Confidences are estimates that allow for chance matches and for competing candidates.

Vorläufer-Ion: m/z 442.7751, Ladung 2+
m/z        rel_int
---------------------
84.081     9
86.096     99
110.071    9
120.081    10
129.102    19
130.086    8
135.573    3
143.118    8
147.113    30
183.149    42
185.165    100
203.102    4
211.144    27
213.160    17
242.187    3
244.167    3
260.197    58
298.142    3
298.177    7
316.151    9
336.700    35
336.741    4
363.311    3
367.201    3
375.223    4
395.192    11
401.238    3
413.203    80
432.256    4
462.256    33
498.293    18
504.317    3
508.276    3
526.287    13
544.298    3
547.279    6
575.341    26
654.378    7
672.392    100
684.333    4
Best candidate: VIPLSDIK - very high
Elemental formula: C41H73N9O12
Calculated monoisotopic mass: 883.5379 Da
Mass error: -2.5 ppm
Cleavages seen: 6 of 7
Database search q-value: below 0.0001
Source protein: IMC sub-compartment protein ISP1 (ISP1, A0A125YZB4)
Position in protein: 111-118
Organism: Toxoplasma gondii
Measured neutral mass: 883.536 Da
Stretches of unproven order: V1-I2
Explained peaks:
Imm-K-NH3: 84.08
Imm-L/I: 86.10
y1-H2O: 129.10
y1-NH3: 130.09
y1: 147.11
int IP-CO: 183.15
a2: 185.17
int IP: 211.14
b2: 213.16
y2-H2O: 242.19
y2: 260.20
int LSD-H2O: 298.14
int PLS: 298.18
int LSD: 316.15
y6^2+: 336.70
y3: 375.22
int PLSD: 413.20
y4: 462.26
int PLSDI: 526.29
y5: 575.34
y6-H2O: 654.38
y6: 672.39

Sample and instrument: Species of origin: Toxoplasma gondii ME49. Sample conditions: strain: ME49; extract: in-gel tryptic digest. Proteins were digested with trypsin. Measurements were performed with Orbitrap Eclipse as the instrument.